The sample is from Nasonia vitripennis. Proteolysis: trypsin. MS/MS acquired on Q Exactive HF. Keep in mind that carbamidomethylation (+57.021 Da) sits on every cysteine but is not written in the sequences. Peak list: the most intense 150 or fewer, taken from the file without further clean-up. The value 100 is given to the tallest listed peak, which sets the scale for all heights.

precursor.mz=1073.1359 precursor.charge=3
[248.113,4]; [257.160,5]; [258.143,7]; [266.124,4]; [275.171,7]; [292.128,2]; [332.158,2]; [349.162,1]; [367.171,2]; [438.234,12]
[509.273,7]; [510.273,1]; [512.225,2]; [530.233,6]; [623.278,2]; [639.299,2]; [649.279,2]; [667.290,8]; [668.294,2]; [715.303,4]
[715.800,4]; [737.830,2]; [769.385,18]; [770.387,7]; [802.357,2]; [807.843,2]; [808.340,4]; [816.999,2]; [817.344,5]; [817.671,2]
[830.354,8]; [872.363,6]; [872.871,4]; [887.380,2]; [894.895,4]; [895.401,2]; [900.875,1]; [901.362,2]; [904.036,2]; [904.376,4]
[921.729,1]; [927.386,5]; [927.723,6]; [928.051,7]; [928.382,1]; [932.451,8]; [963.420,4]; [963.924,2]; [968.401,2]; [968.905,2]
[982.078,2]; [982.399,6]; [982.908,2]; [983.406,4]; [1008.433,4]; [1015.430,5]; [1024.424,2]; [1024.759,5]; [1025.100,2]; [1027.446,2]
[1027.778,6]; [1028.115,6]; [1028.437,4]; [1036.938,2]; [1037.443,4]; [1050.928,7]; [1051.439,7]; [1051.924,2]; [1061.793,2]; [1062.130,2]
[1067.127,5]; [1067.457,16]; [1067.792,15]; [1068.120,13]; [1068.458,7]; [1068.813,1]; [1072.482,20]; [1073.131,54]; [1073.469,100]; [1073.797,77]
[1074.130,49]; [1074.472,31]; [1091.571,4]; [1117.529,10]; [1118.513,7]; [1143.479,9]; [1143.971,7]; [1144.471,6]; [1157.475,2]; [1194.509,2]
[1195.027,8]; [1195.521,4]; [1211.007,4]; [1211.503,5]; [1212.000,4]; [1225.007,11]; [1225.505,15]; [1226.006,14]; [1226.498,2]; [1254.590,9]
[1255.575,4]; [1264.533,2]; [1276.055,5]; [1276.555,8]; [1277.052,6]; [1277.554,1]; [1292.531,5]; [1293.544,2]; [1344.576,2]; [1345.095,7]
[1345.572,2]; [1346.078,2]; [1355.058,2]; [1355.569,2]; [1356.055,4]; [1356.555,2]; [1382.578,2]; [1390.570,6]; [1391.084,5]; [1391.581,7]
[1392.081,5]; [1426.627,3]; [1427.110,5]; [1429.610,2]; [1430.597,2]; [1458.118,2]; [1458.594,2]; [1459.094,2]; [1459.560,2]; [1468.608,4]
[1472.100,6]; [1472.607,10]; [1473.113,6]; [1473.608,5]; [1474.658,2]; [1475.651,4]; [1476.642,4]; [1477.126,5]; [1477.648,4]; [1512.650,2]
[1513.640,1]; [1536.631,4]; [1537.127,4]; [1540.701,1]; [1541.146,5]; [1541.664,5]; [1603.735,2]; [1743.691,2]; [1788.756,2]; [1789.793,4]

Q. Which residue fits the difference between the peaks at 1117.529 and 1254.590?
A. Subtraction gives 137.061, which matches the residue mass of histidine (H) (137.059).

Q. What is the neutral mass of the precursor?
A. Using (m/z − 1.00728) × 3, the mass is 3216.386 Da.

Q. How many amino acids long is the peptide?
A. 28 residues long.

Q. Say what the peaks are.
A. 275.17 = y2, 438.23 = y3, 509.27 = y4, 769.39 = y6, 932.45 = y7, 1117.53 = y9, 1254.59 = y10, 1474.66 = y12, 737.83 = y12²⁺, 1603.74 = y13, 802.36 = y13²⁺, 1788.76 = y15, 894.90 = y15²⁺, 963.42 = y16²⁺, 1194.51 = y21²⁺, 1276.06 = y22²⁺, 1344.58 = y23²⁺, 1008.43 = y26³⁺, 1540.70 = y27²⁺, 1027.45 = y27³⁺, 266.12 = b3, 367.17 = b4, 530.23 = b5, 667.29 = b6, 830.35 = b7, 887.38 = b8, 1015.43 = b9, 1292.53 = b12, 1429.61 = b13, 715.30 = b13²⁺, 807.84 = b15²⁺, 1743.69 = b16, 872.36 = b16²⁺, 900.88 = b17²⁺, 982.40 = b18²⁺, 1050.93 = b19²⁺, 1143.48 = b21²⁺, 1225.01 = b22²⁺, 1355.06 = b24²⁺, 1390.57 = b25²⁺, 1472.10 = b26²⁺, 257.16 = y2-H2O, 258.14 = y2-NH3, 1157.48 = y20-NH3²⁺, 248.11 = b3-H2O, 349.16 = b4-H2O, 512.23 = b5-H2O, 649.28 = b6-H2O, 1468.61 = b14-H2O, 1264.53 = b23-H2O²⁺, 639.30 = a6, 1067.13 = parent-H2O³⁺, 1067.46 = parent-NH3³⁺, 1073.13 = parent³⁺, 292.13 = internal QY, 332.16 = internal PYA, 623.28 = internal PYAYQ, 510.27 = y4 M+1, 668.29 = b6 M+1, 715.80 = b13²⁺ M+1, 770.39 = y6 M+1, 872.87 = b16²⁺ M+1, 895.40 = y15²⁺ M+1, 963.92 = y16²⁺ M+1, 982.91 = b18²⁺ M+1, 983.41 = b18²⁺ M+2, 1027.78 = y27³⁺ M+1, 1028.12 = y27³⁺ M+2, 1051.44 = b19²⁺ M+1, 1067.79 = parent-NH3³⁺ M+1, 1068.12 = parent-NH3³⁺ M+2, 1068.46 = parent-NH3³⁺ M+3, 1073.47 = parent³⁺ M+1, 1073.80 = parent³⁺ M+2, 1074.13 = parent³⁺ M+3, 1143.97 = b21²⁺ M+1, 1144.47 = b21²⁺ M+2, 1225.51 = b22²⁺ M+1, 1226.01 = b22²⁺ M+2, 1226.50 = b22²⁺ M+3, 1276.56 = y22²⁺ M+1, 1277.05 = y22²⁺ M+2, 1277.55 = y22²⁺ M+3, 1293.54 = b12 M+1, 1355.57 = b24²⁺ M+1, 1472.61 = b26²⁺ M+1, 1473.11 = b26²⁺ M+2, 1473.61 = b26²⁺ M+3

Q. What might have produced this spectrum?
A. {"HGATYHYGQGGYHGQEGYHGQYPYAYQK": "secure, 99%"}